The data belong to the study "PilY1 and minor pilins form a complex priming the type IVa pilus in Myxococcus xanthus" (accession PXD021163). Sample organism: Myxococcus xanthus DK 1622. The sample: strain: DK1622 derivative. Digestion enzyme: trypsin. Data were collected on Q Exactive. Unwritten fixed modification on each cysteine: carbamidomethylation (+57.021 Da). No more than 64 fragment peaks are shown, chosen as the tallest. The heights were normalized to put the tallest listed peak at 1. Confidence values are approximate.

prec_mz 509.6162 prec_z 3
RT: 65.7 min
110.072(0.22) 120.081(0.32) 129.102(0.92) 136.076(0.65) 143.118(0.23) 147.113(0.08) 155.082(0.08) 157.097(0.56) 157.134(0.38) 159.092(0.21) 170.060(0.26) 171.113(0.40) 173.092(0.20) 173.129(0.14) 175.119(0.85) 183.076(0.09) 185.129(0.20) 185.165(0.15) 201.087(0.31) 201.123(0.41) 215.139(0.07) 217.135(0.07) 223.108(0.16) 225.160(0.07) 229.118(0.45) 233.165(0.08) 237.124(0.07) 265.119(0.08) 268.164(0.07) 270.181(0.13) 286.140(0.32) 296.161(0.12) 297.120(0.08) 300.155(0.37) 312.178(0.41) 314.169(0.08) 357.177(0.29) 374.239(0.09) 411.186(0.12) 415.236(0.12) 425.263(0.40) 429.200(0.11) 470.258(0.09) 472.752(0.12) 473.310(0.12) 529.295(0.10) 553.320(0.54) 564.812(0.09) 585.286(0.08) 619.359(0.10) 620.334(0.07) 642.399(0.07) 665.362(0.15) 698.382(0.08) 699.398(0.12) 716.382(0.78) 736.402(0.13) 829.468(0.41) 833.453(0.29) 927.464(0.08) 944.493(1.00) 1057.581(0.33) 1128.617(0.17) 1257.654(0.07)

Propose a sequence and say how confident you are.
LGVEAIDLYQIHR
Confidence in the match: near certain

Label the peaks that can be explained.
110.072 [immonium H]; 129.102 [int(GV-CO)]; 136.076 [immonium Y]; 143.118 [a2]; 157.097 [int(GV)]; 157.134 [int(AI-CO)]; 171.113 [b2]; 173.092 [int(EA-CO)]; 175.119 [y1]; 183.076 [int(EA-H2O)]; 185.129 [int(AI)]; 201.087 [int(EA)]; 201.123 [int(VE-CO)]; 229.118 [int(VE)]; 270.181 [b3]; 286.140 [int(GVE)]; 296.161 [int(EAI-H2O)]; 300.155 [int(VEA)]; 312.178 [y2]; 314.169 [int(EAI)]; 357.177 [int(GVEA)]; 415.236 [y6 2+]; 425.263 [y3]; 429.200 [int(EAID)]; 470.258 [b5]; 472.752 [y7 2+]; 529.295 [y8 2+]; 553.320 [y4]; 564.812 [y9 2+]; 620.334 [y10-H2O 2+]; 716.382 [y5]; 829.468 [y6]; 927.464 [y7-NH3]; 944.493 [y7]; 1057.581 [y8]; 1128.617 [y9]; 1257.654 [y10]

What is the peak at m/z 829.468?
Ion y6 is the peak at m/z 829.468: the last 6 residues (LYQIHR), charge 1+.

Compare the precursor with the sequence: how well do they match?
The error is +1.0 ppm relative to the theoretical m/z of 509.6157.